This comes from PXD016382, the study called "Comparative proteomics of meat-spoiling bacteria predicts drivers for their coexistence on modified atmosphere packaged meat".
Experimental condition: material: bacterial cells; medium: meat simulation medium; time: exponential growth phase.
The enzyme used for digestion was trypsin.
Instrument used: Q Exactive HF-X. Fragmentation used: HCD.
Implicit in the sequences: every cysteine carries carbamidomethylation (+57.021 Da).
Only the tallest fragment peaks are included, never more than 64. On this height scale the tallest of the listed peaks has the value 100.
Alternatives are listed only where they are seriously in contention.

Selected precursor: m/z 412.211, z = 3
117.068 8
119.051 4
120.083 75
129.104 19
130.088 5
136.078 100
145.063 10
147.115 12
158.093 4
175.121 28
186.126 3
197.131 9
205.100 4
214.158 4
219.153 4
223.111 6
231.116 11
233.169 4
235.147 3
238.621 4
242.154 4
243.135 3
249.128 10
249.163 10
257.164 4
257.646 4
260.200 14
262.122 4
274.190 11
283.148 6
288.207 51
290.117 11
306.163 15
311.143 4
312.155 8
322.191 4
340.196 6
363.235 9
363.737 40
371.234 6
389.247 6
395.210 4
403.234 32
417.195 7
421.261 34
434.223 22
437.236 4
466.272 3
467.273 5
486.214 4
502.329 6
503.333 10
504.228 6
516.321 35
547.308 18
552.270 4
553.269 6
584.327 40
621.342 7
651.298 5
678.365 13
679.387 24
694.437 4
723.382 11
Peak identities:
175.121 → y(1) +R
274.190 → y(2) +V
421.261 → y(3) +F
584.327 → y(4) +Y
186.126 → b(2) +GK
504.228 → b(5) +GCT
651.298 → b(6) +F
158.093 → y(1)-NH3
257.164 → y(2)-NH3
486.214 → b(5)-H2O
120.083 → immonium F
136.078 → immonium Y
Match: GKGCTFYFVR, probability 99%
Modifications: only the fixed ones; Monoisotopic mass: 1233.5965 Da; Bonds covered: 6 of 9; Species: Carnobacterium maltaromaticum; Observed mass: 1233.611 Da; Order not fixed by the main ion series: G1-K2, G3-T5